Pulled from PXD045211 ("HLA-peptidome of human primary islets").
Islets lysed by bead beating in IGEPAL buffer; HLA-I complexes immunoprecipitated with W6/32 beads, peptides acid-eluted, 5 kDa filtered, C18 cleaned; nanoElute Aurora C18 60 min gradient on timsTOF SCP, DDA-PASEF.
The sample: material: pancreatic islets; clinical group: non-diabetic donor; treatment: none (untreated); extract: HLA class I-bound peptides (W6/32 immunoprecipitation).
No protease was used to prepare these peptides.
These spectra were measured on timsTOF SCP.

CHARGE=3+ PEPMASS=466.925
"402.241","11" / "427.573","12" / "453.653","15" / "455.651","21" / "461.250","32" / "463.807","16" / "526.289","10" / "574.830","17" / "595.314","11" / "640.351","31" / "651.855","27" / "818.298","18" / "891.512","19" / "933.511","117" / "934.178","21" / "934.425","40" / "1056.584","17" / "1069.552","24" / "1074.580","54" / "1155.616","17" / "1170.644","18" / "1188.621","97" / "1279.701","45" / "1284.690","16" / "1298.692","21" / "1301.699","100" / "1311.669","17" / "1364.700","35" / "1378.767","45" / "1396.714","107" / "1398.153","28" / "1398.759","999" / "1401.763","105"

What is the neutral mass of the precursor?
1397.753 Da, where the mass equals 3 times (m/z − 1.00728).

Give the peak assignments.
{"1074.580": "y9", "1188.621": "y10", "1301.699": "y11", "891.512": "b8", "574.830": "b10^2", "1279.701": "b11", "640.351": "b11^2", "1056.584": "y9-18", "1284.690": "y11-17", "461.250": "parent-17^3", "1398.759": "parent"}

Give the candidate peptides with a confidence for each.
#1 PLNPKANREKMT: 99%

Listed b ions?
b8, b10 and b11.